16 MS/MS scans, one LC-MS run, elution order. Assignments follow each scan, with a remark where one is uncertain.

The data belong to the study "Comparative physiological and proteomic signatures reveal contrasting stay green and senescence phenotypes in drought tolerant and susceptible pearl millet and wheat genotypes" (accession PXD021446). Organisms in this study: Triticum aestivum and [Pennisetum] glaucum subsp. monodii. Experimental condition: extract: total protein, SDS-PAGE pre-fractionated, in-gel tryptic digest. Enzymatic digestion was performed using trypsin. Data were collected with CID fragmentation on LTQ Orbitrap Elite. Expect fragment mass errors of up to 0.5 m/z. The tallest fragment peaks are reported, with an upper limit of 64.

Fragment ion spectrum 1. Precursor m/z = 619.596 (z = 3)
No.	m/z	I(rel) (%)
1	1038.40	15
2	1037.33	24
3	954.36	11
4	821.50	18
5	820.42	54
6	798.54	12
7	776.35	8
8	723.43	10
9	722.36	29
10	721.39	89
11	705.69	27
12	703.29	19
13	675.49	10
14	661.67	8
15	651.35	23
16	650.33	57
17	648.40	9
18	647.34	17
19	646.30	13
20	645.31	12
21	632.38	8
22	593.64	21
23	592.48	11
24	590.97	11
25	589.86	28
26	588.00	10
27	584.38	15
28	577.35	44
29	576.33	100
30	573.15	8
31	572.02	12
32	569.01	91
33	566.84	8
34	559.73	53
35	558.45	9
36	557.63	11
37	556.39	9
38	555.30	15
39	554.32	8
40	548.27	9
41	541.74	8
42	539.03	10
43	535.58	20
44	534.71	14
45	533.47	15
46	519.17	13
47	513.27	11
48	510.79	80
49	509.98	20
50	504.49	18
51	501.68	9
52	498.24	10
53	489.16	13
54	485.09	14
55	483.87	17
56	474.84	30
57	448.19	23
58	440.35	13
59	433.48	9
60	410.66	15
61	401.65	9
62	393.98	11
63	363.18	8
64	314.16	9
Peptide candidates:
* M[Oxidation]GEK[Carbamyl]GEGMSAVADSGESR, probability 0.45
* MGEK[Carbamyl]GEGM[Oxidation]SAVADSGESR, probability 0.25
* [Carbamyl]-MGEKGEGM[Oxidation]SAVADSGESR, probability 0.10
* something unlisted, probability 0.20
The site of the modification is ambiguous.
Assigned peaks under the best match: 440.35 = b8++; 448.19 = y4; 483.87 = b9++; 519.17 = b10++; 555.30 = y11++; 559.73 = b11-H2O++; 569.01 = b11++; 650.33 = y6; 651.35 = y6 iso1; 661.67 = b13++; 721.39 = y7; 722.36 = y7 iso1; 798.54 = b16++; 820.42 = y8; 821.50 = y8 iso1; 1037.33 = b10; 1038.40 = b10 iso1

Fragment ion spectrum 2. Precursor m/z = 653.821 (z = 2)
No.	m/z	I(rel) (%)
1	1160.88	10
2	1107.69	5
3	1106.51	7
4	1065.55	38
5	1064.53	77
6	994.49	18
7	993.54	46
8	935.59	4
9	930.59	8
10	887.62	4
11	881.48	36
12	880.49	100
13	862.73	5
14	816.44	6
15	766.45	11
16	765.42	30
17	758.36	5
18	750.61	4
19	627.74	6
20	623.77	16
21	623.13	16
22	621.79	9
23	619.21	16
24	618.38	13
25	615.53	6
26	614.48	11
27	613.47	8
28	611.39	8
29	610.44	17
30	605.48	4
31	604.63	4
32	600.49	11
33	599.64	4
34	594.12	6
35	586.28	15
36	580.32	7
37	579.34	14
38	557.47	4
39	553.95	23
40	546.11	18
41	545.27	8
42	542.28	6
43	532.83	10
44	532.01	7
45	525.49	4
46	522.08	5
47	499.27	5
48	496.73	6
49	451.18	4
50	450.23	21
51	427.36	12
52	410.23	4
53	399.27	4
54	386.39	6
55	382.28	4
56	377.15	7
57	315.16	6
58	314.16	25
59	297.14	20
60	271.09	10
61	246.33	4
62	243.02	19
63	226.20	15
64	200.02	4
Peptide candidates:
* AK[Carbamyl]AIDDAEGM[Oxidation]VK, probability 0.90
Assigned peaks: 226.20 = b2-NH3; 246.33 = y2; 297.14 = b3-NH3; 314.16 = b3; 399.27 = a4; 410.23 = b4-NH3; 427.36 = b4; 450.23 = y4; 451.18 = y4 iso1; 532.83 = y10++; 542.28 = b5; 579.34 = y5; 618.38 = y11++; 765.42 = y7; 766.45 = y7 iso1; 880.49 = y8; 881.48 = y8 iso1; 993.54 = y9; 994.49 = y9 iso1; 1064.53 = y10; 1065.55 = y10 iso1

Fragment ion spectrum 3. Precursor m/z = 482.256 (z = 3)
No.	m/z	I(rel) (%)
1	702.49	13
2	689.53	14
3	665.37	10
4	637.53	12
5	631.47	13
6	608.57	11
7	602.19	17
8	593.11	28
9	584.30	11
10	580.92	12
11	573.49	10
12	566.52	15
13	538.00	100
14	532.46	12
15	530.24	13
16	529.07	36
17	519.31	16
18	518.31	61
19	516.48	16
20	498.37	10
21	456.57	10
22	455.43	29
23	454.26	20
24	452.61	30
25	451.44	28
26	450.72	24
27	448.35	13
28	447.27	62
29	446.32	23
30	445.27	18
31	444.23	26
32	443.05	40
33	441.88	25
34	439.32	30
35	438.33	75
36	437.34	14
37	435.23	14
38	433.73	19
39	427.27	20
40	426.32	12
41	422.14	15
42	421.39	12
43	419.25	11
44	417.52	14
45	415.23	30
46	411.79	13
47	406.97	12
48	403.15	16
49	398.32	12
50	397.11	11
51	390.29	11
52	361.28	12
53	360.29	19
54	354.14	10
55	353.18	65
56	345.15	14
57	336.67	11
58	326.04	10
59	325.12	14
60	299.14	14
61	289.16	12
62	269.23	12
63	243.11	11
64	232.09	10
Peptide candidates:
* EIGAIGGSAK[Carbamyl]ASANR, probability 0.85
* something unlisted, probability 0.15
Assigned peaks: 243.11 = b2; 289.16 = y2; 353.18 = b4-H2O or y11-H2O+++; 360.29 = y3; 447.27 = y4; 448.35 = y4 iso1; 518.31 = y5; 519.31 = y5 iso1; 538.00 = y11++; 573.49 = y12++; 689.53 = y6

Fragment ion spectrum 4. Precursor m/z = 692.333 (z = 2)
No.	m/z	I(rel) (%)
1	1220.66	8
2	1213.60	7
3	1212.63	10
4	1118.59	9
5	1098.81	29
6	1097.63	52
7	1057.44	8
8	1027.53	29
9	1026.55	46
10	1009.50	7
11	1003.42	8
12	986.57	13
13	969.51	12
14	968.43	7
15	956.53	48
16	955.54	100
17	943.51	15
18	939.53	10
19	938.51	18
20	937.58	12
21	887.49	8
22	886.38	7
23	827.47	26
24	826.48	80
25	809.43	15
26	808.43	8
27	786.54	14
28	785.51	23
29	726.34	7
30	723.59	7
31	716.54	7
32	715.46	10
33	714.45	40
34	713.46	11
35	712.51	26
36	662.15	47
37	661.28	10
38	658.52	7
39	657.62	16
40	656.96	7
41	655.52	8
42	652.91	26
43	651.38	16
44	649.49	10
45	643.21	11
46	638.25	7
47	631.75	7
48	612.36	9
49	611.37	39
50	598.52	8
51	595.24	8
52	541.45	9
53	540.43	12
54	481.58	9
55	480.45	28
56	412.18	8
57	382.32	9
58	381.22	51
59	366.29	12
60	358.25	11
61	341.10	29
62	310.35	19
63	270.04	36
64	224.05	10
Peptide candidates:
* K[Carbamyl]DAAENTMVAYK, probability 0.60
* [Carbamyl]-KDAAENTMVAYK, probability 0.30
The site of the modification is ambiguous.
Assigned peaks under the best match: 310.35 = y2; 358.25 = b3; 381.22 = y3; 382.32 = y3 iso1; 412.18 = b4-NH3; 480.45 = y4; 481.58 = y4 iso1; 540.43 = b5-H2O or y10-H2O++; 611.37 = y5; 612.36 = y5 iso1; 712.51 = y6; 713.46 = y6 iso1; 808.43 = y7-H2O; 809.43 = y7-NH3; 826.48 = y7; 827.47 = y7 iso1; 886.38 = b8-H2O; 887.49 = b8-NH3; 938.51 = y8-NH3; 939.53 = y8-NH3 iso1; 955.54 = y8; 956.53 = y8 iso1; 986.57 = b9-NH3; 1003.42 = b9; 1009.50 = y9-NH3; 1026.55 = y9; 1027.53 = y9 iso1; 1057.44 = b10-NH3; 1097.63 = y10; 1098.81 = y10 iso1; 1212.63 = y11; 1213.60 = y11 iso1; 1220.66 = b11-NH3

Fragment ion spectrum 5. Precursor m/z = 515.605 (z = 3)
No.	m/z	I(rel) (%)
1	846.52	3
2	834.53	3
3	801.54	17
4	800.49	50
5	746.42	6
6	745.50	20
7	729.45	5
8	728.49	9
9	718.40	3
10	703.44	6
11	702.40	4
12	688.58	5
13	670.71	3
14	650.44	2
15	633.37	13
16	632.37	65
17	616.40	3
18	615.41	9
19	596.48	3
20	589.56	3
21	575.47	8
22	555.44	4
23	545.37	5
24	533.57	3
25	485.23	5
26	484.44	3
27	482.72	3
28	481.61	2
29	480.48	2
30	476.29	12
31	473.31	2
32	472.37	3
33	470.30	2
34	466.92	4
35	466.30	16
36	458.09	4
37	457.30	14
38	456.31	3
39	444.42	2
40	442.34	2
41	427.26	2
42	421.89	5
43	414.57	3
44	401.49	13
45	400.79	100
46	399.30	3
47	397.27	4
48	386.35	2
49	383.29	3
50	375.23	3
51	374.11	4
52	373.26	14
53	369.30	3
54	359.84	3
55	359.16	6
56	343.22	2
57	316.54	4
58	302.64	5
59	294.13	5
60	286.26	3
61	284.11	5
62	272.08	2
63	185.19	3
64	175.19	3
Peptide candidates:
* VM[Oxidation]DK[Carbamyl]VLPAEEGAVK, probability 0.55
* [Carbamyl]-VM[Oxidation]DKVLPAEEGAVK, probability 0.25
* something unlisted, probability 0.20
The site of the modification is ambiguous.
Assigned peaks under the best match: 373.26 = b6++; 400.79 = y8++; 457.30 = y9++ or b8++; 632.37 = y6 or b5; 703.44 = y7; 728.49 = b6-NH3; 729.45 = b6-NH3 iso1; 745.50 = b6; 746.42 = b6 iso1; 800.49 = y8; 801.54 = y8 iso1

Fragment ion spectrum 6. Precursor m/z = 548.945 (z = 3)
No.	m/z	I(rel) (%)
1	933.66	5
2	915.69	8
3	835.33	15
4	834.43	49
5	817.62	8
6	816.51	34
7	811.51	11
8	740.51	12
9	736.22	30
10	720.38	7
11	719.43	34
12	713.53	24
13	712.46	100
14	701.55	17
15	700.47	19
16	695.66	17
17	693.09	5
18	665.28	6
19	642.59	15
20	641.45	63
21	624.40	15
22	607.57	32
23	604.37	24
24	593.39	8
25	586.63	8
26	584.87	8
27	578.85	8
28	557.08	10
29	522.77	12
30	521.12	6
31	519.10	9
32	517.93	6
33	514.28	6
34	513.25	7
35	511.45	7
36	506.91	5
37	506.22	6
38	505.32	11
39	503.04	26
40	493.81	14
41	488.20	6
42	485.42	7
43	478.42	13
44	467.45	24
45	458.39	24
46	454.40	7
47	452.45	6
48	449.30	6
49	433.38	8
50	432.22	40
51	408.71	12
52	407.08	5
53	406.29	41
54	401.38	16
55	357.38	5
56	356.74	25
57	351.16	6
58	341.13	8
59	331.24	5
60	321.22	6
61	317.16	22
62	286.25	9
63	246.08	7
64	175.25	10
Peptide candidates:
* K[Carbamyl]ADIGIAVDDATDAAR, probability 0.50
* [Carbamyl]-KADIGIAVDDATDAAR, probability 0.35
* something unlisted, probability 0.15
The site of the modification is ambiguous.
Assigned peaks under the best match: 175.25 = y1; 246.08 = y2; 317.16 = y3; 321.22 = b6++; 341.13 = b3-NH3; 356.74 = b7++; 406.29 = b8++; 408.71 = y8-H2O++; 432.22 = y4; 433.38 = y4 iso1; 458.39 = y9-H2O++; 467.45 = y9++; 493.81 = y10-H2O++; 503.04 = y10++; 557.08 = b11++; 578.85 = y12-H2O++; 604.37 = y6; 607.57 = b12++; 624.40 = b6-NH3; 641.45 = b6; 642.59 = b6 iso1; 700.47 = b14++; 712.46 = b7; 713.53 = b7 iso1; 719.43 = y7; 720.38 = y7 iso1; 736.22 = b15++; 811.51 = b8; 834.43 = y8; 835.33 = y8 iso1

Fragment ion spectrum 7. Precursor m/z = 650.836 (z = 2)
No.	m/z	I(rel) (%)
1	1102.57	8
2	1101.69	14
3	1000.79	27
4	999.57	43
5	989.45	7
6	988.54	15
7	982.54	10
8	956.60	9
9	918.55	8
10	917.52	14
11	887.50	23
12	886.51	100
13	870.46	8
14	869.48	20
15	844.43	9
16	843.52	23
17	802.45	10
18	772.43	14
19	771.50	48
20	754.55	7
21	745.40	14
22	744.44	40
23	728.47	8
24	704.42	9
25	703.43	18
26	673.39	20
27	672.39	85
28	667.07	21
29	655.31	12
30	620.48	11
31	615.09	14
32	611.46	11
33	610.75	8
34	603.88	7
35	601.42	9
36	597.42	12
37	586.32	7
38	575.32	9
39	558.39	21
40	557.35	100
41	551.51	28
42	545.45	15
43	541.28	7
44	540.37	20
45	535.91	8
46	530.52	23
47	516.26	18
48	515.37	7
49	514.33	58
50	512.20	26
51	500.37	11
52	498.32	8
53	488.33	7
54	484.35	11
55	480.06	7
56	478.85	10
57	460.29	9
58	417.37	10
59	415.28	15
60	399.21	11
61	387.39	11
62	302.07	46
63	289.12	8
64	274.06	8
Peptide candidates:
* MGIIDVDPK[Carbamyl]GGR, probability 0.85
* something unlisted, probability 0.15
Assigned peaks: 274.06 = a3; 289.12 = y3; 302.07 = b3; 415.28 = b4; 460.29 = y4; 500.37 = y9++; 512.20 = b5-H2O; 540.37 = y5-NH3; 541.28 = y5-NH3 iso1; 557.35 = y5; 558.39 = y5 iso1; 601.42 = a6; 611.46 = b6-H2O; 655.31 = y6-NH3; 672.39 = y6; 673.39 = y6 iso1; 744.44 = b7; 745.40 = b7 iso1; 754.55 = y7-NH3; 771.50 = y7; 772.43 = y7 iso1; 869.48 = y8-NH3; 870.46 = y8-NH3 iso1; 886.51 = y8; 887.50 = y8 iso1; 982.54 = y9-NH3; 999.57 = y9

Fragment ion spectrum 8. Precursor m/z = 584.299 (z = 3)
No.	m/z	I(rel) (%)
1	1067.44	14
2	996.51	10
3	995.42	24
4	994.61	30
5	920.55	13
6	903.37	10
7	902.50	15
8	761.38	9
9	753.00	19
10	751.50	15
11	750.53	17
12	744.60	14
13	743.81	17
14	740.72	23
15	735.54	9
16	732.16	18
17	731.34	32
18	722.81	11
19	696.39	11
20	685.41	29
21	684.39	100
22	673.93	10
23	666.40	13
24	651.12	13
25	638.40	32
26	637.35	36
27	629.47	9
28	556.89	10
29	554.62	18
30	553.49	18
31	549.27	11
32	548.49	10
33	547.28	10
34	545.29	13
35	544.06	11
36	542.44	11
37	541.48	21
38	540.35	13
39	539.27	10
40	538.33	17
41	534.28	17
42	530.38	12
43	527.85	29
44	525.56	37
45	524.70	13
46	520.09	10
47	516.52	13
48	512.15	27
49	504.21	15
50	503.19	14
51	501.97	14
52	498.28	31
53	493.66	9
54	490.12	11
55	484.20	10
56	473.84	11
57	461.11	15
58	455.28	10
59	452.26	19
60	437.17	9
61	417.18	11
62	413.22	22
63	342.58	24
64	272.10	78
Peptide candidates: unknown

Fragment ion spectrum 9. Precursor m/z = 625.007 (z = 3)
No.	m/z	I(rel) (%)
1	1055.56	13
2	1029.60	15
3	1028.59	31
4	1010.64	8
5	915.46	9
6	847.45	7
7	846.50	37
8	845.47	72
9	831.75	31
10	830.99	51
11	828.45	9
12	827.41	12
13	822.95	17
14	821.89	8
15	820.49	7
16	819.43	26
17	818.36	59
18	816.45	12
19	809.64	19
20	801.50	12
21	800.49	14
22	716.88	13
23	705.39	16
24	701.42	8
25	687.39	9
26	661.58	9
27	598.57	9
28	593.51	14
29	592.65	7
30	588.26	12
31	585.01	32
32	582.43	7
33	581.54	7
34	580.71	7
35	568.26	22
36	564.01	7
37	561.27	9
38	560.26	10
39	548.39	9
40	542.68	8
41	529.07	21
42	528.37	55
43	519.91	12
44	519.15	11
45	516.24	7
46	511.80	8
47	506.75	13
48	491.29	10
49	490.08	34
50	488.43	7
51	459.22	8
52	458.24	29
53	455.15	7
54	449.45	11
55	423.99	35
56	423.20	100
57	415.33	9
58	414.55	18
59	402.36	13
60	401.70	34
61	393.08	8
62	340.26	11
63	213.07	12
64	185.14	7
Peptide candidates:
* IVTEDFLPLPSK[Carbamyl]GQTGK, probability 0.40
* something unlisted, probability 0.60
Assigned peaks: 185.14 = a2; 423.20 = y8++; 449.45 = b8-H2O++; 458.24 = b8++; 490.08 = y5; 528.37 = y10++; 585.01 = y11++; 687.39 = b6-H2O; 705.39 = b6; 800.49 = b7-H2O; 818.36 = b7; 819.43 = b7 iso1; 821.89 = y15-H2O++; 827.41 = y8-H2O or b15-NH3++; 830.99 = y15++; 845.47 = y8; 846.50 = y8 iso1; 915.46 = b8; 1028.59 = b9; 1029.60 = b9 iso1; 1055.56 = y10

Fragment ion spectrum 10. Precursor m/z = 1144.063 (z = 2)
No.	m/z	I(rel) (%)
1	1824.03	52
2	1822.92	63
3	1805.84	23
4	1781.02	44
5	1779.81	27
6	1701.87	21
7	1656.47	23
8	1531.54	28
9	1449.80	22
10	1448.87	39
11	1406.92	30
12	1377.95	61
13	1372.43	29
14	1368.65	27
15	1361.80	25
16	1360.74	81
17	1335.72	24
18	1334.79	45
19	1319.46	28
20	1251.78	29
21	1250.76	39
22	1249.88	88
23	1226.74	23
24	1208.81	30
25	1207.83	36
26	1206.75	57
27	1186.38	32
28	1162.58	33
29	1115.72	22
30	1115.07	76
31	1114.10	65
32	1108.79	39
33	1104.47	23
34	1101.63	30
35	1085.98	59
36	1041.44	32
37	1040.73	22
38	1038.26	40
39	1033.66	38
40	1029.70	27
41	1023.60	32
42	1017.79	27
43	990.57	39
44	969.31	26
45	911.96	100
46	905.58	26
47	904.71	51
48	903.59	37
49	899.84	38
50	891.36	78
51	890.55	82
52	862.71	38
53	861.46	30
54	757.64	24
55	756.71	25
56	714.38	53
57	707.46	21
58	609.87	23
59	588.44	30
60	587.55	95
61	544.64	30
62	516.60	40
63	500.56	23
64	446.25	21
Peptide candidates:
* LGYMPYNAQSEEFGIAGLK[Carbamyl]R, probability 0.80
* something unlisted, probability 0.20
Assigned peaks: 516.60 = y4; 587.55 = y5; 588.44 = y5 iso1; 707.46 = b6-H2O; 904.71 = y8; 905.58 = y8 iso1; 1033.66 = y9; 1162.58 = y10; 1226.74 = a11; 1249.88 = y11; 1250.76 = y11 iso1; 1377.95 = y12; 1448.87 = y13; 1449.80 = y13 iso1; 1822.92 = y16; 1824.03 = y16 iso1

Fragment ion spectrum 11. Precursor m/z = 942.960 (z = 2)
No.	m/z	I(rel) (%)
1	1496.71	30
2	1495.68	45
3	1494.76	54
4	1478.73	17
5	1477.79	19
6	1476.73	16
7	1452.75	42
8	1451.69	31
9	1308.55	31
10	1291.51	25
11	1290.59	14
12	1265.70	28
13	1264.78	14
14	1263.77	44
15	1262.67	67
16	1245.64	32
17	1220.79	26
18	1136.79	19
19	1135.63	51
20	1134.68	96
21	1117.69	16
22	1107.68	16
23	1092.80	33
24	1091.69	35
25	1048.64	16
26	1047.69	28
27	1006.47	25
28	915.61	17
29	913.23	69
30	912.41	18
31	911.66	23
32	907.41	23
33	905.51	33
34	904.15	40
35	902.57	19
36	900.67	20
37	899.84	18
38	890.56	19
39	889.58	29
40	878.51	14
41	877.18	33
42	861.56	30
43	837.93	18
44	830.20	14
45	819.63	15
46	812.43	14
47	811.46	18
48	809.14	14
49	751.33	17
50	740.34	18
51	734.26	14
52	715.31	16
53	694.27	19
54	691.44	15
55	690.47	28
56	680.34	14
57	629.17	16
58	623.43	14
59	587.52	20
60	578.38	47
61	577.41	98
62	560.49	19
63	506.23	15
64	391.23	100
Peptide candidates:
* FSDSSVQSDAK[Carbamyl]LWPFK, probability 0.40
* something unlisted, probability 0.60
Assigned peaks: 391.23 = y3; 506.23 = b5-H2O; 577.41 = y4; 578.38 = y4 iso1; 623.43 = b6; 690.47 = y5; 691.44 = y5 iso1; 751.33 = b7; 861.56 = y6; 915.61 = y7-NH3; 1006.47 = b10-H2O; 1047.69 = y8; 1048.64 = y8 iso1; 1134.68 = y9; 1135.63 = y9 iso1; 1262.67 = y10; 1263.77 = y10 iso1; 1290.59 = b12-H2O; 1308.55 = b12; 1476.73 = b13-H2O; 1477.79 = b13-NH3; 1478.73 = b13-NH3 iso1; 1494.76 = b13; 1495.68 = b13 iso1

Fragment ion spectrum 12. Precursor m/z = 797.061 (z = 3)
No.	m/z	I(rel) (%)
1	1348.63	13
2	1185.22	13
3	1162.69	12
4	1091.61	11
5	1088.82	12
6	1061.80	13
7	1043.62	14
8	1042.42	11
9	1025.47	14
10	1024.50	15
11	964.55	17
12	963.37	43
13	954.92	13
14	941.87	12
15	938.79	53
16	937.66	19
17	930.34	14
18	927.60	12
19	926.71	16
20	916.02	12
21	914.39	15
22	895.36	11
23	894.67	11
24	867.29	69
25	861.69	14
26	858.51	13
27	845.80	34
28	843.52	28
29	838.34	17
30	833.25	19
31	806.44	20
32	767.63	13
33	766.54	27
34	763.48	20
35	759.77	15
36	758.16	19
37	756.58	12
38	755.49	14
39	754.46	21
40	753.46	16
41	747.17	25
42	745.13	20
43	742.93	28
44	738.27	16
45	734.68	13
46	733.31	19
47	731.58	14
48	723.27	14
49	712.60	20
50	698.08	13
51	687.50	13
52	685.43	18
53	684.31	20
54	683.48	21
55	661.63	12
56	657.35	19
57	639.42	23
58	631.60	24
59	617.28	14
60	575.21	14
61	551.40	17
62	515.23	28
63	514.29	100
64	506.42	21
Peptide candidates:
* EIVWEPATSK[Carbamyl]YGADDGLPELR, probability 0.35
* something unlisted, probability 0.65
Assigned peaks: 514.29 = y4; 515.23 = y4 iso1; 657.35 = b5; 738.27 = b13++; 754.46 = b6; 867.29 = y16++; 914.39 = y8; 938.79 = b17++; 1042.42 = y10 or b19-H2O++

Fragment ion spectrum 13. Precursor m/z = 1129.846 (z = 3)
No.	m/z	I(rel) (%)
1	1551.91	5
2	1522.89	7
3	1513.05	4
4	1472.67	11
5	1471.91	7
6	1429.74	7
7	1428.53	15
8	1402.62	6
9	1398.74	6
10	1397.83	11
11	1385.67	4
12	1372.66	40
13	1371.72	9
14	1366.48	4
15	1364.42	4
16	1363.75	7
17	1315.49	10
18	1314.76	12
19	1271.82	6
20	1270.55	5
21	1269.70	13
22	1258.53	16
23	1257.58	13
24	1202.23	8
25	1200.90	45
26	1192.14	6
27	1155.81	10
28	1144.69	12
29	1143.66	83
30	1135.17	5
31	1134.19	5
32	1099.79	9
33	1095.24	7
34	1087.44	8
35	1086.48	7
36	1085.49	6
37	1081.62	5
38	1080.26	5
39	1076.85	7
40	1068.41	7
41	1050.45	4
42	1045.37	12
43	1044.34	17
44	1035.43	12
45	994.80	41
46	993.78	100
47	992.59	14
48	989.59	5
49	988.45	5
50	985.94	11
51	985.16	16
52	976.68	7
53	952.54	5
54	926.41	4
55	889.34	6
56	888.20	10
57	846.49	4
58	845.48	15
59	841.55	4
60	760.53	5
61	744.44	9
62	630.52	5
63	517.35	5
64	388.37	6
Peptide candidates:
* NGDGTSLNDLDPTTPDN[Deamidated]FDKNYFTNLEVNR, probability 0.50
* NGDGTSLNDLDPTTPDNFDKN[Deamidated]YFTNLEVNR, probability 0.30
* N[Deamidated]GDGTSLNDLDPTTPDNFDKNYFTNLEVNR, probability 0.05
* something unlisted, probability 0.15
The site of the modification is ambiguous.
Assigned peaks under the best match: 388.37 = y3; 517.35 = y4; 630.52 = y5; 744.44 = y6; 845.48 = y7; 846.49 = y7 iso1; 888.20 = y14++; 985.16 = y16-H2O++; 992.59 = y8; 993.78 = y16++; 1044.34 = y17++; 1085.49 = b11-NH3; 1095.24 = y18++; 1143.66 = y19++; 1155.81 = y9; 1192.14 = y20-H2O++; 1200.90 = y20++; 1257.58 = y21++; 1269.70 = y10; 1270.55 = y10 iso1; 1315.49 = y22++; 1397.83 = y11; 1398.74 = y11 iso1; 1428.53 = y24++; 1472.67 = y25++; 1522.89 = y26++

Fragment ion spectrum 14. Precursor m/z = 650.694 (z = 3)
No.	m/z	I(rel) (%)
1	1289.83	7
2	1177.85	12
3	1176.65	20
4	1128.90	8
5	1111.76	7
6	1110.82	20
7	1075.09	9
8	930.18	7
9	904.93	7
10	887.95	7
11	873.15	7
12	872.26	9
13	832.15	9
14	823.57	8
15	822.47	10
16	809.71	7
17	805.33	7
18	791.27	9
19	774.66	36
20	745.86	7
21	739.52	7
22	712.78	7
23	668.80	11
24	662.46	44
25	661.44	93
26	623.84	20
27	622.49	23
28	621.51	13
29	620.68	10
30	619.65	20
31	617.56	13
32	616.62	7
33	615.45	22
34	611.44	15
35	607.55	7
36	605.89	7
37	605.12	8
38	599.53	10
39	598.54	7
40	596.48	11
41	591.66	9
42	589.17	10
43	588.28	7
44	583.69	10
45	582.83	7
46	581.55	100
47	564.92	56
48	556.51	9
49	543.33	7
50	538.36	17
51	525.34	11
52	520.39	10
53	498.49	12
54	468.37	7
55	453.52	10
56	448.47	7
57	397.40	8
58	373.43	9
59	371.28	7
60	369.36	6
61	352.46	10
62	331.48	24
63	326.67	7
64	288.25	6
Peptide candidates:
* STYADIK[Carbamyl]PGSIIPYLLR, probability 0.40
* something unlisted, probability 0.60
Assigned peaks: 288.25 = y2; 331.48 = y5++; 520.39 = b5-H2O; 538.36 = b5; 564.92 = y10++; 588.28 = y15+++; 589.17 = b11++; 661.44 = y5; 662.46 = y5 iso1; 774.66 = y6; 791.27 = y14-H2O++; 822.47 = b7; 832.15 = b15++; 1128.90 = y10; 1176.65 = b11; 1177.85 = b11 iso1; 1289.83 = b12

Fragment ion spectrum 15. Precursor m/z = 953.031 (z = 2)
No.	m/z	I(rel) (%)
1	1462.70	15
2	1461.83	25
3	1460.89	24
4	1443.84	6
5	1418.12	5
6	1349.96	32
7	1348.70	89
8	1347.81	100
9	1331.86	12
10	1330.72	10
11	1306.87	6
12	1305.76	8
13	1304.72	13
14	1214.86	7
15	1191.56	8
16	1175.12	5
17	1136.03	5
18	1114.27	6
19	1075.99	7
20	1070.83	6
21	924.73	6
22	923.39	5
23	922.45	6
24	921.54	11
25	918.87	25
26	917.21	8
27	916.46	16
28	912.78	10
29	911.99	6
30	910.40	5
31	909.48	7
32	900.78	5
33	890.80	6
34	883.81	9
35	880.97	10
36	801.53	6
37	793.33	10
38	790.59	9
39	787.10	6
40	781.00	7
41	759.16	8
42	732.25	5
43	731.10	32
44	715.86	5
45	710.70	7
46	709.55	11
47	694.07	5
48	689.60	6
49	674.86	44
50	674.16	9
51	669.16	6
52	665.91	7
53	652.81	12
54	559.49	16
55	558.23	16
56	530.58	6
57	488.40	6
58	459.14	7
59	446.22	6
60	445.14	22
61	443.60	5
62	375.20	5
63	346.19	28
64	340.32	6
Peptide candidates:
* DMVVLPYK[Carbamyl]DSLLLLSR, probability 0.85
* something unlisted, probability 0.15
Assigned peaks: 346.19 = b3; 375.20 = y3; 445.14 = b4; 446.22 = b4 iso1; 488.40 = y4; 558.23 = b5; 652.81 = b11++; 674.86 = y11++; 709.55 = b12++; 731.10 = y12++; 790.59 = a7; 801.53 = y7; 916.46 = y8; 1191.56 = b10; 1304.72 = b11; 1305.76 = b11 iso1; 1330.72 = y11-NH3; 1347.81 = y11; 1348.70 = y11 iso1; 1443.84 = y12-NH3; 1460.89 = y12; 1461.83 = y12 iso1

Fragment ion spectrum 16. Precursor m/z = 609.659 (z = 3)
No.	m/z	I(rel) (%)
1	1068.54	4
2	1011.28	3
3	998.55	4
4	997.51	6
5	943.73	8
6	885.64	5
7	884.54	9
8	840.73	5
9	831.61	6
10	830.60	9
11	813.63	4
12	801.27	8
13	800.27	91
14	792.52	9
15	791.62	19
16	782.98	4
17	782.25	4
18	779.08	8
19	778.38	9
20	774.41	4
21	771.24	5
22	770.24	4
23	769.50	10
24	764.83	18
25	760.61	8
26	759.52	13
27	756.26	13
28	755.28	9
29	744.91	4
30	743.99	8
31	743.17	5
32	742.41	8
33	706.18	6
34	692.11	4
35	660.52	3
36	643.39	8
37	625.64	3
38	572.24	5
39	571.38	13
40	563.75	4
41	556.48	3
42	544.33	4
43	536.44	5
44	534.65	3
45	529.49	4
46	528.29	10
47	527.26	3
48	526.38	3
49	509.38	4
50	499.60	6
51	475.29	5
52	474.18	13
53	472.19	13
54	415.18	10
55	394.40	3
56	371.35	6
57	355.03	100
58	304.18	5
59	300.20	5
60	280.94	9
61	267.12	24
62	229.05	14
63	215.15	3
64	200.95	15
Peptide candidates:
* DLAEDVLQLAK[Carbamyl]NGLER, probability 0.90
Assigned peaks: 229.05 = b2; 300.20 = b3; 304.18 = y2; 472.19 = y8++; 474.18 = y4; 475.29 = y4 iso1; 536.44 = y9++; 544.33 = b5; 571.38 = y5-NH3 or y15+++; 643.39 = b6; 706.18 = b13++; 756.26 = b7 or y13-NH3++; 759.52 = y6; 760.61 = y6 iso1; 764.83 = y13++; 800.27 = y14++; 830.60 = y7; 831.61 = y7 iso1; 884.54 = b8; 885.64 = b8 iso1; 943.73 = y8; 997.51 = b9; 998.55 = b9 iso1; 1068.54 = b10